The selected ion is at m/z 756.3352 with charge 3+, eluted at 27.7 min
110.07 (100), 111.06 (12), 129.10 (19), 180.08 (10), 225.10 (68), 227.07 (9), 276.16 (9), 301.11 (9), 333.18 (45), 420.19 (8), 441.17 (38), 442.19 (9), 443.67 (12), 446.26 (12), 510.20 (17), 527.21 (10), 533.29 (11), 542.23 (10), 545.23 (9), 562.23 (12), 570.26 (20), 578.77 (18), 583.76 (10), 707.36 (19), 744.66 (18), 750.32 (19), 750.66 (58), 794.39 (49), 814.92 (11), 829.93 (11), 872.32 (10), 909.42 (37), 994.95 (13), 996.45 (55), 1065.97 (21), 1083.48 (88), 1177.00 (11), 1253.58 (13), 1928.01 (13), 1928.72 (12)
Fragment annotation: 110.07 (immonium H), 1083.48 (y11), 225.10 (b2), 750.66 (p-NH3^3+), 996.45 (y10), 794.39 (y8), 333.18 (y3), 441.17 (b4), 909.42 (y9), 707.36 (y7), 129.10 (y1-H2O), 750.32 (p-H2O^3+), 510.20 (b5-H2O), 1253.58 (y13), 446.26 (y4), 443.67 (b8^2+), 533.29 (y5), 527.21 (b10-H2O^2+), 583.76 (b11-H2O^2+), 301.11 (internal DQG), 276.16 (y2)
Peptide: HSSESKDDQGLSSDSSSSLGEK
Confidence in the match: 99%
Molecular formula: C88H143N27O43 | Calculated mass: 2265.9833 Da | Precursor error: +0.2 ppm | Backbone bonds with an ion: 13 of 21 | Species: Homo sapiens | Precursor neutral mass: 2265.984 Da | Order taken from the database: H1-S2, S3-E4, S5-D8, G10-L11, E21-K22

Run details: Sample from Homo sapiens. These are HCD spectra.